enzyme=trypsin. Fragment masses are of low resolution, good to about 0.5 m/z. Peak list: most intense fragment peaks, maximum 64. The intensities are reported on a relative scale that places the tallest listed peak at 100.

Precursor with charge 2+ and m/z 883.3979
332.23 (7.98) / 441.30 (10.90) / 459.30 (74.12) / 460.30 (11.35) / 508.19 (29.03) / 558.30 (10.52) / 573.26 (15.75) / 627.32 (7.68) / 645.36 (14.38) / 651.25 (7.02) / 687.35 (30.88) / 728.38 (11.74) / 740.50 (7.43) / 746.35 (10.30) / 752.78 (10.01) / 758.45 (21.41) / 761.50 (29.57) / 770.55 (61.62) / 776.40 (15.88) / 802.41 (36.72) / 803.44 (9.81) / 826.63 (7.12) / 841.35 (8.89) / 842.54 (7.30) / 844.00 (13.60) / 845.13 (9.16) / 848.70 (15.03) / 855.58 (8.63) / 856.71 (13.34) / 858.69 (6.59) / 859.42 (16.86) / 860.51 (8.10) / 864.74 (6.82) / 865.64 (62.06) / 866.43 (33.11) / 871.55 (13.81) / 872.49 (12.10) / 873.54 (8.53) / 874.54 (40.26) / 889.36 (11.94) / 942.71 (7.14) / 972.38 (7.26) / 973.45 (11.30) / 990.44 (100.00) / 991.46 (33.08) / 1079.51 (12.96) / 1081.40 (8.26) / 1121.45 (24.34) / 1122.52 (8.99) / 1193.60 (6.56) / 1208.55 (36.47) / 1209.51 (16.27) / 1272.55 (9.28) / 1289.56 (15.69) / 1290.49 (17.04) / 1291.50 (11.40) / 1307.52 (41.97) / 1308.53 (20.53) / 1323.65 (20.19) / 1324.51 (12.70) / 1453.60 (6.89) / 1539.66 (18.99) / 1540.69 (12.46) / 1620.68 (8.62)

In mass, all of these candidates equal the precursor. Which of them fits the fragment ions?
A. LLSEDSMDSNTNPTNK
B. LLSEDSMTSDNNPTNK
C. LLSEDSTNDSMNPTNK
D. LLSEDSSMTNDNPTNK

B, sequence LLSEDSMTSDNNPTNK. Tally of matched b and y ions: 14 for A, 18 for B, 14 for C and 13 for D.

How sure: 99%
Peaks accounted for:
mz,ion
441.30,y4-H2O
459.30,y4
460.30,y4 M+1
558.30,b5
573.26,y5
627.32,b6-H2O
645.36,b6
687.35,y6
758.45,b7-H2O
761.50,y14-H2O++
770.55,y14++
776.40,b7
802.41,y7
803.44,y7 M+1
859.42,b8-H2O
860.51,b8-H2O M+1
874.54,parent-H2O++
889.36,y8
972.38,y9-H2O
973.45,y9-NH3
990.44,y9
991.46,y9 M+1
1079.51,b10
1121.45,y10
1122.52,y10 M+1
1193.60,b11
1208.55,y11
1209.51,y11 M+1
1289.56,b12-H2O
1290.49,b12-NH3
1291.50,b12-NH3 M+1
1307.52,b12
1308.53,b12 M+1
1323.65,y12
1324.51,y12 M+1
1539.66,y14
1540.69,y14 M+1